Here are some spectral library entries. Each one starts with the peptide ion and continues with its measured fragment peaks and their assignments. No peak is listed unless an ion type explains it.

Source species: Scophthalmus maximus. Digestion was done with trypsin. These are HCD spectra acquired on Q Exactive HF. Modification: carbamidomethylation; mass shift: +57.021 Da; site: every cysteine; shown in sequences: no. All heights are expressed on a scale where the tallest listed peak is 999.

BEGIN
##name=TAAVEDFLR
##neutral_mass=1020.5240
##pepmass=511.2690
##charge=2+
| peak | mz | int | assignment |
| :-: | :-: | :-: | :-: |
| 1 | 849.445 | 999 | y7 |
| 2 | 145.097 | 853 | a2 |
| 3 | 173.092 | 768 | b2 |
| 4 | 679.341 | 692 | y5 |
| 5 | 778.409 | 535 | y6 |
| 6 | 244.129 | 426 | b3 |
| 7 | 120.081 | 345 | immonium F |
| 8 | 143.118 | 337 | int AV-CO |
| 9 | 502.756 | 300 | precursor-NH3^2+ |
| 10 | 175.119 | 233 | y1 |
| 11 | 550.298 | 212 | y4 |
| 12 | 435.274 | 177 | y3 |
| 13 | 171.112 | 120 | int AV |
| 14 | 661.335 | 51 | y5-H2O |
| 15 | 226.117 | 47 | b3-H2O |
| 16 | 201.124 | 42 | int VE-CO |
| 17 | 229.119 | 37 | int VE |
| 18 | 288.201 | 33 | y2 |
| 19 | 271.176 | 32 | y2-NH3 |
| 20 | 502.267 | 29 | precursor-H2O^2+ |
END
Estimated probability: 99%

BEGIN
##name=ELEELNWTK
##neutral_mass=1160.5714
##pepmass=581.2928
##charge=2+
| peak | mz | int | assignment |
| :-: | :-: | :-: | :-: |
| 1 | 215.139 | 999 | a2 |
| 2 | 919.452 | 782 | y7 |
| 3 | 790.409 | 632 | y6 |
| 4 | 661.364 | 561 | y5 |
| 5 | 548.282 | 537 | y4 |
| 6 | 225.123 | 390 | b2-H2O |
| 7 | 147.113 | 291 | y1 |
| 8 | 259.092 | 274 | int EE |
| 9 | 248.160 | 272 | y2 |
| 10 | 243.134 | 261 | b2 |
| 11 | 354.166 | 257 | b3-H2O |
| 12 | 434.239 | 238 | y3 |
| 13 | 241.081 | 213 | int EE-H2O |
| 14 | 901.436 | 212 | y7-H2O |
| 15 | 483.210 | 137 | b4-H2O |
| 16 | 130.087 | 103 | y1-NH3 |
| 17 | 129.102 | 103 | y1-H2O |
| 18 | 772.400 | 99 | y6-H2O |
| 19 | 531.259 | 97 | y4-NH3 |
| 20 | 372.176 | 70 | b3 |
| 21 | 228.135 | 66 | int LN |
| 22 | 773.388 | 57 | y6-NH3 |
| 23 | 451.224 | 44 | y7-H2O^2+ |
| 24 | 301.130 | 41 | int NW |
| 25 | 596.297 | 40 | b5-H2O |
| 26 | 515.264 | 40 | int LNWT |
| 27 | 230.150 | 39 | y2-H2O |
END
Estimated probability: 99%

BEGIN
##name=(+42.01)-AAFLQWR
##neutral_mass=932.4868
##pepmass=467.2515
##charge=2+
| peak | mz | int | assignment |
| :-: | :-: | :-: | :-: |
| 1 | 120.081 | 999 | immonium F |
| 2 | 602.339 | 952 | y4 |
| 3 | 489.259 | 507 | y3 |
| 4 | 749.406 | 414 | y5 |
| 5 | 191.119 | 233 | int AF-CO |
| 6 | 820.445 | 201 | y6 |
| 7 | 185.093 | 192 | b2 |
| 8 | 361.199 | 179 | y2 |
| 9 | 175.119 | 123 | y1 |
| 10 | 219.113 | 106 | int AF |
| 11 | 344.170 | 88 | y2-NH3 |
| 12 | 332.161 | 82 | b3 |
END
Estimated probability: 99%

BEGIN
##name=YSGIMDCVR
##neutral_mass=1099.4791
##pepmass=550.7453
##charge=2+
| peak | mz | int | assignment |
| :-: | :-: | :-: | :-: |
| 1 | 136.076 | 999 | immonium Y |
| 2 | 680.285 | 518 | y5 |
| 3 | 850.390 | 494 | y7 |
| 4 | 937.424 | 390 | y8 |
| 5 | 223.108 | 242 | a2 |
| 6 | 175.119 | 160 | y1 |
| 7 | 290.114 | 137 | b3-H2O |
| 8 | 143.118 | 133 | int GI-CO |
| 9 | 251.101 | 131 | b2 |
| 10 | 434.222 | 96 | y3 |
| 11 | 308.124 | 81 | b3 |
| 12 | 793.375 | 65 | y6 |
| 13 | 233.093 | 54 | b2-H2O |
| 14 | 133.043 | 49 | immonium C(cam) |
| 15 | 171.114 | 44 | int GI |
| 16 | 919.416 | 42 | y8-H2O |
| 17 | 258.146 | 39 | int SGI |
END
Estimated probability: 99%